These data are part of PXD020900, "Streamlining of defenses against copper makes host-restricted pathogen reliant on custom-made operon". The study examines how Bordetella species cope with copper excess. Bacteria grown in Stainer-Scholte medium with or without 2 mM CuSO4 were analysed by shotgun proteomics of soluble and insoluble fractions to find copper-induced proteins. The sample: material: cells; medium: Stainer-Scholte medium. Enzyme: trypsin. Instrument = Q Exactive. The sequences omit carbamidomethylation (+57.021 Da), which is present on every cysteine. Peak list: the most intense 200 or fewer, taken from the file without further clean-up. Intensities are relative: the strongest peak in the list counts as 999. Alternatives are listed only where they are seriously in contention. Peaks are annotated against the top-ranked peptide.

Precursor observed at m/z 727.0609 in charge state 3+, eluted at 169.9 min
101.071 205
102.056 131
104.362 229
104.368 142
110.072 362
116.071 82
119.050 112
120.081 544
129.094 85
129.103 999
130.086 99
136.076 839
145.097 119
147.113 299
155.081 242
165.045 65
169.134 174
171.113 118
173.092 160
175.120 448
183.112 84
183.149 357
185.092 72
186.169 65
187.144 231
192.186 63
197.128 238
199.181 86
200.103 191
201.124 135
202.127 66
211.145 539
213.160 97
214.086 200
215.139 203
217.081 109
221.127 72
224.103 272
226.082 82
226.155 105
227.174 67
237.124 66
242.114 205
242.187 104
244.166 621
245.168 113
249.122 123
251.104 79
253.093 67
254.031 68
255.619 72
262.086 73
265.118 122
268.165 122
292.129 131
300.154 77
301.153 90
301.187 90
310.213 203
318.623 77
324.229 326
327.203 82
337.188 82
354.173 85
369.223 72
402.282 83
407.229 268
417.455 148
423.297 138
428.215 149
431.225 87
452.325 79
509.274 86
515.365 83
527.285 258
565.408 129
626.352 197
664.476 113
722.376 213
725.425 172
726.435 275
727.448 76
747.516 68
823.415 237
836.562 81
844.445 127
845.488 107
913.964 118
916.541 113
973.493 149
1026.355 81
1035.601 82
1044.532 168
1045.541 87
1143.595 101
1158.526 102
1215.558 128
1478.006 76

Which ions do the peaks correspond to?
147.113 = y(1); 244.166 = y(2); 407.229 = y(3); 722.376 = y(6); 823.415 = y(7); 1158.526 = y(10); 1215.558 = y(11); 242.187 = b(2); 452.325 = b(4); 565.408 = b(5); 664.476 = b(6); 836.562 = b(8); 129.103 = y(1)-H2O; 130.086 = y(1)-NH3; 226.155 = y(2)-H2O; 324.229 = b(6)-NH3++; 747.516 = b(7)-H2O; 301.153 = int(TAQ); 423.297 = int(PIIV); 101.071 = immonium Q; 102.056 = immonium E; 136.076 = immonium Y; 245.168 = y(2) isotope

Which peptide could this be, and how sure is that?
KLPIIVTAQGGDYTSEVYPK
Reliability: very high
Alternatives: -
Likely interfering peptide: VPSGSVVVPGSLPSEDGSHSLACAVIVKR/4 at m/z 726.89, with 175.120 = y(1); 197.128 = b(2); 402.282 = y(3); 428.215 = b(5); 515.365 = y(4); 527.285 = b(6); 626.352 = b(7); 725.425 = b(8); 916.541 = y(8)